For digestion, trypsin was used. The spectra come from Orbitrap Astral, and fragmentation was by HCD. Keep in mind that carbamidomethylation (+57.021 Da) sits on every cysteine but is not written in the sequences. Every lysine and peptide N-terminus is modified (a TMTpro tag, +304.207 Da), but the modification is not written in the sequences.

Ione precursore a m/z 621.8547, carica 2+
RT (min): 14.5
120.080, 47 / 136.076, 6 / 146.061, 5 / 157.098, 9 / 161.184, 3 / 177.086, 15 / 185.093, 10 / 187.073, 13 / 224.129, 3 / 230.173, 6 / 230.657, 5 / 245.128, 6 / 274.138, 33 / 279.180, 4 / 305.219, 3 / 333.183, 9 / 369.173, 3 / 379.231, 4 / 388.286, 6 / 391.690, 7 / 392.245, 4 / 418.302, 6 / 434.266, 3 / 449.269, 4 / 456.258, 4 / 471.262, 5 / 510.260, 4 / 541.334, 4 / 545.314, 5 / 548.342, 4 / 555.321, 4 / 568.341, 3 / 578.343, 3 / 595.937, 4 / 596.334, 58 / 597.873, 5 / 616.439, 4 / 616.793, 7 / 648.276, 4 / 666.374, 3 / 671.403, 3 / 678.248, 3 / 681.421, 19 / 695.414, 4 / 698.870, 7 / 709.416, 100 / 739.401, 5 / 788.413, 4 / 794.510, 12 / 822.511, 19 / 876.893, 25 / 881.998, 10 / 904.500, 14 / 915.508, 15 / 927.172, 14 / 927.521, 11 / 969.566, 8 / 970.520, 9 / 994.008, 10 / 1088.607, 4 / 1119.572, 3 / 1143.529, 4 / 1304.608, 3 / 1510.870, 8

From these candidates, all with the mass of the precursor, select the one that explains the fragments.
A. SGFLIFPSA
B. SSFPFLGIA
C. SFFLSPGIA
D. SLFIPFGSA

A

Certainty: 99%
Assigned peaks: 177.086 -> y2+ | 274.138 -> y3+ | 392.245 -> b1+ | 449.269 -> b2+ | 596.334 -> b3+ | 709.416 -> b4+ | 822.511 -> b5+ | 969.566 -> b6+ | 568.341 -> a3+ | 681.421 -> a4+ | 794.510 -> a5+ | 157.098 -> PS-CO internal | 185.093 -> PS internal | 245.128 -> FP internal | 120.080 -> F immonium